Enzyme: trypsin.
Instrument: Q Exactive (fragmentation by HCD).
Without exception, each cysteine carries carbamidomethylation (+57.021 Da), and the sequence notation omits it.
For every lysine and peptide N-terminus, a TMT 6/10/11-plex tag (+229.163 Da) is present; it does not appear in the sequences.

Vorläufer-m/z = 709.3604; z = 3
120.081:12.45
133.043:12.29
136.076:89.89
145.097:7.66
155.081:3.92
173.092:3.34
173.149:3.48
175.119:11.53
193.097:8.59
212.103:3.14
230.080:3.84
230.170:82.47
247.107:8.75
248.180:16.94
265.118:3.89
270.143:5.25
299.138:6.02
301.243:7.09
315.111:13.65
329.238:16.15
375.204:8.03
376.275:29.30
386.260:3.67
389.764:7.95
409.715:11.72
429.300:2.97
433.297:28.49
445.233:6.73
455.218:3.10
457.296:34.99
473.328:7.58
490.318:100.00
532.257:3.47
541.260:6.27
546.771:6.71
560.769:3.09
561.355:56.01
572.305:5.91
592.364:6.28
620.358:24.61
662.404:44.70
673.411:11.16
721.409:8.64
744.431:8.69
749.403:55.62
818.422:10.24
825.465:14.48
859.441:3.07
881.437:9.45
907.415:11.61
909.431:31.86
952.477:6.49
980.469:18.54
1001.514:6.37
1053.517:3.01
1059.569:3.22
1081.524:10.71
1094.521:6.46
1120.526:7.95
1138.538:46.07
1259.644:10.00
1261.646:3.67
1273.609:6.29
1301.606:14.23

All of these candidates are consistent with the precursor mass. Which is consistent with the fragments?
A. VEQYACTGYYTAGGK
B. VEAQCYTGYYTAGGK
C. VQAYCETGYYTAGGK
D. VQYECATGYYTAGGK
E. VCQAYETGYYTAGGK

D fits best.

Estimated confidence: high, 99%
Ions assigned: 133.043 immonium C(cam), 136.076 immonium Y, 145.097 internal AT-CO, 155.081 internal AT-H2O, 173.092 internal AT, 230.170 cleaved tag, 247.107 internal YT-H2O, 265.118 internal YT, 301.243 a1, 329.238 b1, 376.275 y1, 429.300 a2, 433.297 y2, 457.296 b2, 490.318 y3, 561.355 y4, 592.364 a3, 620.358 b3, 662.404 y5, 721.409 a4, 749.403 b4, 825.465 y6, 881.437 a5, 909.431 b5, 952.477 a6, 980.469 b6, 1053.517 a7, 1081.524 b7, 1120.526 b8-H2O, 1138.538 b8, 1273.609 a9, 1301.606 b9